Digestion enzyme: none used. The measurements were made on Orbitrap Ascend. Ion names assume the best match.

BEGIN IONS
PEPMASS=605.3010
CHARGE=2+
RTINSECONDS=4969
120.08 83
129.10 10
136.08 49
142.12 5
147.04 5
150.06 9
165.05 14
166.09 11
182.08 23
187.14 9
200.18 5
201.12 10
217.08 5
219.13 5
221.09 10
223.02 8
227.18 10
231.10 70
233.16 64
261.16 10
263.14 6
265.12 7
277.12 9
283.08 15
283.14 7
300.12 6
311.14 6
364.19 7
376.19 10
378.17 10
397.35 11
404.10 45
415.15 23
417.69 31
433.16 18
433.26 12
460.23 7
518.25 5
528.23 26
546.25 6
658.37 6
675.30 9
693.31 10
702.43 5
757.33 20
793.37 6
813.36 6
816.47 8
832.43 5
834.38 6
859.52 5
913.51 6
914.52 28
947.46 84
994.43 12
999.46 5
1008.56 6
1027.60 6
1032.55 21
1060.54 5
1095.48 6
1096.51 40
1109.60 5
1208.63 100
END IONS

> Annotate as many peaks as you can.
* 150.06 = y1 +M
* 263.14 = y2 +L
* 378.17 = y3 +D
* 999.46 = y9
* 1096.51 = y10 +P
* 832.43 = b8
* 947.46 = b9 +D
* 1060.54 = b10 +L
* 1032.55 = a10

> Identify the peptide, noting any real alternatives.
LPDLGHAQDLM (almost certain)

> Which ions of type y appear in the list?
y1, y2, y3, y9 and y10.

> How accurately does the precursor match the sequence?
Theoretical m/z 605.3003; mass error +1.2 ppm.